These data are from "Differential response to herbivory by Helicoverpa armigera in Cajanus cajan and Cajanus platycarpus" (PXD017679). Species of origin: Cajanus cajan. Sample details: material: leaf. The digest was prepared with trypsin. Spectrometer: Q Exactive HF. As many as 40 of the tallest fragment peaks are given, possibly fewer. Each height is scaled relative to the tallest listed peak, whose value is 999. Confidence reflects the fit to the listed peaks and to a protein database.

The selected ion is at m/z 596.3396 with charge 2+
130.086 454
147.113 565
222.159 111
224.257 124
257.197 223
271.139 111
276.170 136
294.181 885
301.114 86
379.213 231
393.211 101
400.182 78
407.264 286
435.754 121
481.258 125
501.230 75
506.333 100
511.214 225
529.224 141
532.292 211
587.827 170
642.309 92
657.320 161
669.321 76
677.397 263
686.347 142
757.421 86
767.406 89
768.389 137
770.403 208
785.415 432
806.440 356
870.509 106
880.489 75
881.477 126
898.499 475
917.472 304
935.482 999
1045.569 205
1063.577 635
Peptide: KKEEGNVLFK [0.99]
Mods: none
Theoretical neutral mass: 1190.6659 Da
Precursor mass error: -1.1 ppm
Bonds covered: 8 of 9
Peak annotations: [(130.086, "y_1-NH3"), (147.113, "y_1"), (257.197, "b_2"), (271.139, "internal-GNV"), (276.170, "y_2-H2O"), (294.181, "y_2"), (301.114, "internal-EGN"), (393.211, "b_7++"), (400.182, "internal-EGNV"), (407.264, "y_3"), (506.333, "y_4"), (532.292, "y_9++"), (587.827, "precursor-NH3++"), (669.321, "b_6-NH3"), (677.397, "y_6"), (686.347, "b_6"), (757.421, "a_7"), (767.406, "b_7-H2O"), (768.389, "b_7-NH3"), (785.415, "b_7"), (806.440, "y_7"), (870.509, "a_8"), (880.489, "b_8-H2O"), (881.477, "b_8-NH3"), (898.499, "b_8"), (917.472, "y_8-H2O"), (935.482, "y_8"), (1045.569, "b_9"), (1063.577, "y_9")]